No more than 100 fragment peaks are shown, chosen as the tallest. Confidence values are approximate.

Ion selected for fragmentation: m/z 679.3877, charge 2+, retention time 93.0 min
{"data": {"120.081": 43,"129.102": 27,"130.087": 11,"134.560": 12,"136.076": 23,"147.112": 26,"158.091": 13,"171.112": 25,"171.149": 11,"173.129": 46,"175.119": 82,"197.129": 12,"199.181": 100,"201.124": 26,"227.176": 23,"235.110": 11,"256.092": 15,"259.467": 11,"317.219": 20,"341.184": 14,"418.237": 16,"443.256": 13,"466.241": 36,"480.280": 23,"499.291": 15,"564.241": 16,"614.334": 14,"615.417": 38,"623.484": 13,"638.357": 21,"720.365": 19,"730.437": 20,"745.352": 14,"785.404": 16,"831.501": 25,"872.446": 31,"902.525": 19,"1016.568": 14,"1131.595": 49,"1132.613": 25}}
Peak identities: 175.12 -> y1 +R, 615.42 -> y5, 730.44 -> y6 +D, 831.50 -> y7 +T, 902.53 -> y8 +A, 1016.57 -> y9 +N, 1131.60 -> y10 +D, 227.18 -> b2 +LI, 158.09 -> y1-NH3, 443.26 -> y8-NH3++, 614.33 -> y11-NH3++, 199.18 -> a2
Shortlist:
1) LIDNATDTLILR: 99%
Modified residues: none | Theoretical neutral mass: 1356.7613 Da | Mass error: -0.3 ppm | Bond coverage: 7 of 11 | Precursor neutral mass: 1356.761 Da | Order not shown by the fragments: T8-L11

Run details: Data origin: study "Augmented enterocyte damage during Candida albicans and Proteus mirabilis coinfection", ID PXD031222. Species listed for the study: Candida albicans and Proteus mirabilis HI4320. Conditions of this sample: strain: HI4320; medium: KBM cell culture medium; treatment: none (unconditioned medium); time: 5 h. The protein sample was treated with trypsin for digestion. The data come from Q Exactive HF.